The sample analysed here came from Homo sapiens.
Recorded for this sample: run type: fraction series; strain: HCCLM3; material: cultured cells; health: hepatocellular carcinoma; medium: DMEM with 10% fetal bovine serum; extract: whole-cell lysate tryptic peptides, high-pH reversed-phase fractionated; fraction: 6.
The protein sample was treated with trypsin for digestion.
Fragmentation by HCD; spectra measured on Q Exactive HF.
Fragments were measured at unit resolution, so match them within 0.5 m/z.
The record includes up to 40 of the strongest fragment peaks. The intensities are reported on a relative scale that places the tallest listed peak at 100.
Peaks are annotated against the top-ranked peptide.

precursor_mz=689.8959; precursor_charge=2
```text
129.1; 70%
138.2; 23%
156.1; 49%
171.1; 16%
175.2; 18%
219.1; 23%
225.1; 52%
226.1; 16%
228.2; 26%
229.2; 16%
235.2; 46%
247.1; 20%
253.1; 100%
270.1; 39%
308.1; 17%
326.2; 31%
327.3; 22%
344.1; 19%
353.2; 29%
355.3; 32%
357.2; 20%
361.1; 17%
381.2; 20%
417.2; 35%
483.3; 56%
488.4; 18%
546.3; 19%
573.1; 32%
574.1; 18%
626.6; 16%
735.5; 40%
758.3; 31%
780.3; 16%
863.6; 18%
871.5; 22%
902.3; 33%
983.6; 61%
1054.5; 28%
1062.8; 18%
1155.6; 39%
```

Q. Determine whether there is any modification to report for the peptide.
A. Yes, namely oxidation on M4.

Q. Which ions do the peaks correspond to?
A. [(253.1, "y2+"), (156.1, "y1+"), (235.2, "y2-H2O+"), (735.5, "y7+"), (270.1, "b3+"), (417.2, "b4+"), (138.2, "y1-H2O+"), (381.2, "y3+"), (546.3, "y10-H2O++"), (488.4, "a5+"), (863.6, "y8+"), (171.1, "b2+")]

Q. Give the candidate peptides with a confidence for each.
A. {"GLVM(ox)VKPGSIKPH": 0.99}